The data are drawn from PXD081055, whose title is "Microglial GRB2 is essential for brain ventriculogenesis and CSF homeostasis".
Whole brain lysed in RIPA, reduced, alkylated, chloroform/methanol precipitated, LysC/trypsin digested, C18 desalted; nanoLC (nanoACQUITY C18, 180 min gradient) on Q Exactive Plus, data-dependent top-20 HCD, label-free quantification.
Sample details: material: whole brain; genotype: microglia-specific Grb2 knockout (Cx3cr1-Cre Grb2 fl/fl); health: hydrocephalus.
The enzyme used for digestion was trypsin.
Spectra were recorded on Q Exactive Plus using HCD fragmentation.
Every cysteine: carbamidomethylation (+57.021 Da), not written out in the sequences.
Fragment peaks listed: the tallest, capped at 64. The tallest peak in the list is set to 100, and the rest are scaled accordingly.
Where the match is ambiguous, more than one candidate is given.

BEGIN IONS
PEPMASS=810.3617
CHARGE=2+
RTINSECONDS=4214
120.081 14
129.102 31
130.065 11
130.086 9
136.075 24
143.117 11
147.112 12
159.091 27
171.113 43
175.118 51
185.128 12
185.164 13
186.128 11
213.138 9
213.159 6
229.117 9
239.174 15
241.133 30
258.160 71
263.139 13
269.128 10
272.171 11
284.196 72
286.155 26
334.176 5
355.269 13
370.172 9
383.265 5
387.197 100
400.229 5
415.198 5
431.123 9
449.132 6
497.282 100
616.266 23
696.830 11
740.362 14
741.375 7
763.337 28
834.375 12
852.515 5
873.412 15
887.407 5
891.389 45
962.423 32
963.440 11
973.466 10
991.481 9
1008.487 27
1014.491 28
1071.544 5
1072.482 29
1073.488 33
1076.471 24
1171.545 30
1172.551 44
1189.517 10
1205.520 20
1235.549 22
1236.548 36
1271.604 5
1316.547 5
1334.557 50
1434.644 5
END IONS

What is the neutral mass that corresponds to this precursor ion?
In daltons, 1618.709, from (m/z − 1.00728) × 2.

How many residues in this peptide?
15 residues long.

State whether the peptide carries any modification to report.
No reportable modification.

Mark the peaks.
y_1+ at 175.118, y_3+ at 387.197, y_6+ at 616.266, y_7+ at 763.337, y_8+ at 834.375, y_9+ at 891.389, y_10+ at 962.423, y_11+ at 1076.471, y_12+ at 1205.520, y_13+ at 1334.557, b_2+ at 286.155, b_3+ at 415.198, y_3-NH3+ at 370.172, y_13-H2O+ at 1316.547, a_2+ at 258.160, imm. F at 120.081, imm. W at 159.091

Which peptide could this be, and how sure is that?
WVEENAGAFGGDPDR
Probability correct: 0.99
Probable co-eluting peptide: VALVYGQM(+15.99)NEPPGAR [z=2] - b_2+ at 171.113, b_3+ at 284.196, b_4+ at 383.265, y_4+ at 400.229, y_5+ at 497.282, y_7+ at 740.362, y_8+ at 887.407, y_10+ at 1072.482, y_11+ at 1235.549